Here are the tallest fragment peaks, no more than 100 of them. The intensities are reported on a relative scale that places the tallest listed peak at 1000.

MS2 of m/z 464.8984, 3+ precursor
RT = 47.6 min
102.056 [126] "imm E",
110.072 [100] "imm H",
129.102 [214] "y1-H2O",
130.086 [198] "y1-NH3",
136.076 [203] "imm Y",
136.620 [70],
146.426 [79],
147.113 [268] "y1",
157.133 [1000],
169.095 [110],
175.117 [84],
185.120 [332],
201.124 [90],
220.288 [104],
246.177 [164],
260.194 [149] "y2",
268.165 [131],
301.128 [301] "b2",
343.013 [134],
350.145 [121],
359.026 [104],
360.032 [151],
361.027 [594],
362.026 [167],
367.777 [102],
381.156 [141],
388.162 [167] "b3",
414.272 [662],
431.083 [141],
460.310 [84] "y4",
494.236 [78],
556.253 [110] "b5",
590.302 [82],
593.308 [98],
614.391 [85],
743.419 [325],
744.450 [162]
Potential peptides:
1) YHSPAEM(+15.99)TSLLK [99%]
Modifications: oxidation on M7
Chemical formula: C61H97N15O20S
Calculated monoisotopic mass: 1391.6755 Da
Mass error: -1.5 ppm
Backbone bonds with an ion: 6 of 11
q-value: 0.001
Source protein: Polysaccharide pyruvyl transferase domain-containing protein (SP_0355, A0A0H2UNJ0)
Protein's organism: Streptococcus pneumoniae

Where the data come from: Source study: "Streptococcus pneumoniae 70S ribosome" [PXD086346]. Taxonomy: Streptococcus pneumoniae TIGR4. Peptides were produced with trypsin as the protease. Acquired on Q Exactive HF.